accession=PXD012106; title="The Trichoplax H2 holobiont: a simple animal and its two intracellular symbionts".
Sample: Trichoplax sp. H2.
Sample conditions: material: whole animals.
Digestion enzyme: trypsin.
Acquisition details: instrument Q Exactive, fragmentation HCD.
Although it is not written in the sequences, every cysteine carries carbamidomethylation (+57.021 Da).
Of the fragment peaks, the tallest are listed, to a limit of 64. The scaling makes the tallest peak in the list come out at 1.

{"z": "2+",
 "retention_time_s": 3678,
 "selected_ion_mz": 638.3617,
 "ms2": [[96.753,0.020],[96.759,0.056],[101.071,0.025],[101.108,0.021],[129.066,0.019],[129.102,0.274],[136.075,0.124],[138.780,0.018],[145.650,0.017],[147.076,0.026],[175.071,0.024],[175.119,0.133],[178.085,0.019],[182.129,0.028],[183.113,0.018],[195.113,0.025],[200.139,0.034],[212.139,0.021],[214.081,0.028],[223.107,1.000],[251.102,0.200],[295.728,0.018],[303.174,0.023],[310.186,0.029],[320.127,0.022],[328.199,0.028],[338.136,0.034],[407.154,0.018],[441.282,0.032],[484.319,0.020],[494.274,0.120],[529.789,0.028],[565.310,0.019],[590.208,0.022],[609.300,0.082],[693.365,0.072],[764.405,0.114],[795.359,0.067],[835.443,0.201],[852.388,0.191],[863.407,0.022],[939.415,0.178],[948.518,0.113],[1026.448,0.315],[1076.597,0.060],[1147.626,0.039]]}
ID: KAQLAAQYVQR, probability 0.99
Modifications: none
Monoisotopic mass: 1274.7095 Da
Explained intensity: 28%
Cleavages seen: 9 of 10
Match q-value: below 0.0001
Source protein: Polyadenylate-binding protein (TRIADDRAFT_27786, B3S125)
Location: 385-395
Neutral mass: 1274.709 Da
Interpreted peaks: 175.119 y1 | 303.174 y2 | 565.310 y4 | 693.365 y5 | 764.405 y6 | 835.443 y7 | 948.518 y8 | 1076.597 y9 | 1147.626 y10 | 200.139 b2 | 328.199 b3 | 441.282 b4 | 182.129 b2-H2O | 183.113 b2-NH3 | 310.186 b3-H2O | 101.108 a1 | 101.071 imm(Q) | 136.075 imm(Y)
Looks chimeric with: SYSSGGEDGYVR (2+), giving 251.102 b2 | 338.136 b3 | 494.274 y4 | 609.300 y5 | 795.359 y7 | 852.388 y8 | 939.415 y9 | 1026.448 y10